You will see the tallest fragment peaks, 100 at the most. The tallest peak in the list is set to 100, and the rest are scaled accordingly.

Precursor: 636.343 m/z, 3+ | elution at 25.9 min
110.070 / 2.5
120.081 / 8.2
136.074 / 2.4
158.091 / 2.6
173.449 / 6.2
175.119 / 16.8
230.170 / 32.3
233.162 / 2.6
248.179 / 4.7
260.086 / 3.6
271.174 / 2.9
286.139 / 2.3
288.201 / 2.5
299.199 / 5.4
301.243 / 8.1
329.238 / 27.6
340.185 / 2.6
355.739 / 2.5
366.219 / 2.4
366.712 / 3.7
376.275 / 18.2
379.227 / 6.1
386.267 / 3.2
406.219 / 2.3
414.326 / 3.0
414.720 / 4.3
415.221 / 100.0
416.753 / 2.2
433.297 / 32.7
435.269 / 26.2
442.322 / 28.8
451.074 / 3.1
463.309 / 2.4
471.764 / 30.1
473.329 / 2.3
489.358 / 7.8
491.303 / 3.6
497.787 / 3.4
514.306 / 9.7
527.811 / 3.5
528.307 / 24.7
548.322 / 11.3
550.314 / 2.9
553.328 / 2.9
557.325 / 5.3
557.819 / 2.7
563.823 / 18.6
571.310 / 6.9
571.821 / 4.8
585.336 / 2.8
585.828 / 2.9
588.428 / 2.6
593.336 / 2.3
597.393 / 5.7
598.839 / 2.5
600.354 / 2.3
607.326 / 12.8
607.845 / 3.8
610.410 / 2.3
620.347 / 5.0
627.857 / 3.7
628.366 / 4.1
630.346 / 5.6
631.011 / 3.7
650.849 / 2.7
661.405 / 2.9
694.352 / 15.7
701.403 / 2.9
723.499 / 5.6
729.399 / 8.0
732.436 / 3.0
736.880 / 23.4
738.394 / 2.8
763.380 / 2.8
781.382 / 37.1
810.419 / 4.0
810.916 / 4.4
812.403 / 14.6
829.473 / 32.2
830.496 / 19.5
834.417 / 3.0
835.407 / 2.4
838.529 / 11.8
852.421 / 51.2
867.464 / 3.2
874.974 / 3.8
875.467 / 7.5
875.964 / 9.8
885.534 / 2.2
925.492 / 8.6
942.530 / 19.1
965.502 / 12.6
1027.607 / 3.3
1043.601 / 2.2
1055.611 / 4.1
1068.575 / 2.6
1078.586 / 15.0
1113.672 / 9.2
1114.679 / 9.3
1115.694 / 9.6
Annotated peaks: 175.119 is y1+ +R, 288.201 is y2+ +L, 435.269 is y3+ +F, 607.326 is y5+ +GD, 694.352 is y6+ +S, 781.382 is y7+ +S, 852.421 is y8+ +A, 965.502 is y9+ +L, 1078.586 is y10+ +L, 386.267 is b1+ +[TMT6plex]-R, 415.221 is b6++, 471.764 is b7++ +L, 1055.611 is b8+ +L, 528.307 is b8++, 563.823 is b9++ +A, 650.849 is b11++ +SS, 736.880 is b13++ +GD, 810.419 is b14++ +F, 158.091 is y1-NH3+, 271.174 is y2-NH3+, 763.380 is y7-H2O+, 834.417 is y8-H2O+, 233.162 is b2-H2O++, 553.328 is b3-NH3+, 812.403 is b6-NH3+, 406.219 is b6-H2O++, 925.492 is b7-NH3+, 1027.607 is a8+, 630.346 is prec-H2O+++, 260.086 is internal-SGD, 286.139 is internal-GDL, 120.081 is F immonium, 230.170 is cleaved tag, 810.916 is b14++ 13C
Proposed sequence: [TMT6plex]-RPSSGDLLASSGDFLR 0.99
Chemical formula: C79[13C]4H136N23[15N]O27; Explained intensity: 53%; Bond coverage: 10 of 15; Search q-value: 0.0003; Neutral mass: 1906.007 Da; Residues whose order the peaks leave open: P2-D6, G12-D13

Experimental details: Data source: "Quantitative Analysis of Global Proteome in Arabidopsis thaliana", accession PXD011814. Source organism: Arabidopsis thaliana. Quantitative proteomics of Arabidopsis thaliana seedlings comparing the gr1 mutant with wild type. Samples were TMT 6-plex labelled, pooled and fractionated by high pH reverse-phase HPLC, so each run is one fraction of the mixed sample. Conditions of this sample: material: seedling. Digestion protease: trypsin. Fragmentation was carried out by HCD, with Q Exactive as the instrument.